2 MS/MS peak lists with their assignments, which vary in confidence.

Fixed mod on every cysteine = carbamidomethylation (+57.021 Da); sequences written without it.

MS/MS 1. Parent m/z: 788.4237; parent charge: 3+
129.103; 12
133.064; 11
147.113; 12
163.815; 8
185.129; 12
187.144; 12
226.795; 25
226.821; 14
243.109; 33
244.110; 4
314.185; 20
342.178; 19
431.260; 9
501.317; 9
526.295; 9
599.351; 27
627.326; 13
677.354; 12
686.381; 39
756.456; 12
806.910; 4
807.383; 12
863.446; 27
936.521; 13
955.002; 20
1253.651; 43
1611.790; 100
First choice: GANVLALLGDSVTTDHISPAGNIK (confidence 0.90)
Mods: none
Theoretical neutral mass: 2362.2492 Da
Order not fixed by the main ion series: G1-N3, G9-V12, T13-D15, H16-I17, P19-A20, G21-I23
Fragment annotation:
1611.790 y16
1253.651 y12
686.381 y7
243.109 b3
599.351 y6
955.002 y19²⁺
342.178 b4
936.521 y9
627.326 y12²⁺
129.103 y1-H2O
147.113 y1
185.129 int(LA)
431.260 y4
526.295 b6

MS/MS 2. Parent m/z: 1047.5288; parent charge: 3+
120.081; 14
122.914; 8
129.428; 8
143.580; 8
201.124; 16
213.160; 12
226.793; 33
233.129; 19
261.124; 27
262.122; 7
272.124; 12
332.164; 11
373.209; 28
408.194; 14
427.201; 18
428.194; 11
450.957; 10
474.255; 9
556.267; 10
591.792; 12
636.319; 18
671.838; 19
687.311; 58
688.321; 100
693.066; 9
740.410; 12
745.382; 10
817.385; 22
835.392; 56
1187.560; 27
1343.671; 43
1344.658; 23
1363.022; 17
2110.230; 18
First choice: TVMVTGDNPLTAAAIAAEAGVDDVLAEATPEK (confidence 0.60) / something else (confidence 0.40)
Fragment annotation:
1343.671 y13
373.209 y3
201.124 b2
272.124 int(AAE)
332.164 b3
474.255 y4

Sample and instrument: The digestion used trypsin. The mass spectrometer used for acquisition was Orbitrap Exploris 240.